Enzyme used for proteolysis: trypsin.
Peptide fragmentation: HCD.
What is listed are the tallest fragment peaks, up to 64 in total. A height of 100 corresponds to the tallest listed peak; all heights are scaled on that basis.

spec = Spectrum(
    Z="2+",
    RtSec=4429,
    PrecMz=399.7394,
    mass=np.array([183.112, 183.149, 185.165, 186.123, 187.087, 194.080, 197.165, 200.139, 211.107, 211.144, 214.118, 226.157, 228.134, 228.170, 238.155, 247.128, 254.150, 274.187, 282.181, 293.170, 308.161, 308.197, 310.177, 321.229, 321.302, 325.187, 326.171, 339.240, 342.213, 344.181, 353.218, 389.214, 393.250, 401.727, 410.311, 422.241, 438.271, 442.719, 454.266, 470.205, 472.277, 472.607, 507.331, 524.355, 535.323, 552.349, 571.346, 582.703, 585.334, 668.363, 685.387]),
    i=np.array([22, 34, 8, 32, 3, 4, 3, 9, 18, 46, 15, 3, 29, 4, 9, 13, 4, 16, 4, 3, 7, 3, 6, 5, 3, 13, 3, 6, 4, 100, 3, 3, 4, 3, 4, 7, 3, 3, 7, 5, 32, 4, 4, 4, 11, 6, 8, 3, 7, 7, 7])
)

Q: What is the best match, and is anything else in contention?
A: LNVKPLD
Probability: 0.99

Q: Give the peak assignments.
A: 247.128 is y2 | 344.181 is y3 | 472.277 is y4 | 571.346 is y5 | 685.387 is y6 | 228.134 is b2 | 552.349 is b5 | 326.171 is y3-18 | 454.266 is y4-18 | 668.363 is y6-17 | 211.107 is b2-17 | 310.177 is b3-17 | 438.271 is b4-17 | 535.323 is b5-17 | 200.139 is a2 | 524.355 is a5 | 183.149 is int. PL-28 | 186.123 is int. NV-28 | 211.144 is int. PL | 214.118 is int. NV | 228.170 is int. VK | 339.240 is int. KPL | 342.213 is int. NVK